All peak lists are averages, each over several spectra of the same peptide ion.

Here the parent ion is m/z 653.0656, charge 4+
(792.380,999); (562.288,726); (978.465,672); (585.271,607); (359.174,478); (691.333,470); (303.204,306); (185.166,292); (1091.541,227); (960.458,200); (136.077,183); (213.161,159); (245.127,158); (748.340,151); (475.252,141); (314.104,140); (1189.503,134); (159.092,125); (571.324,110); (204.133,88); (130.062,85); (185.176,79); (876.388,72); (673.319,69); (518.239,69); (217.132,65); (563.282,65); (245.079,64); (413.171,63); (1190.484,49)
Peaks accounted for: {"792.380": "y8", "562.288": "y6", "978.465": "y9", "585.271": "int PFNPE", "359.174": "int PFN", "691.333": "y7", "303.204": "y3", "185.166": "a2", "1091.541": "y10", "960.458": "b8", "136.077": "Imm-Y", "213.161": "b2", "245.127": "int PF", "748.340": "int PFNPEY", "475.252": "y5", "159.092": "Imm-W", "571.324": "b5", "204.133": "y2", "673.319": "y7-H2O", "217.132": "int PF-CO", "563.282": "y6 M+1", "245.079": "int DE"}
Peptide call: LVPFNPEYQDESVLWTESGDVGK
Confidence: 99%
PTMs: none
Molecular formula: C118H173N27O40
Calculated mass: 2608.2333 Da
Residues the ladder does not order: L1-V2, P3-N5, P6-Y8, Q9-V13, G19-D20, G22-K23

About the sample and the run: The origin of the sample is Zea mays. The peptide ions were fragmented by CID.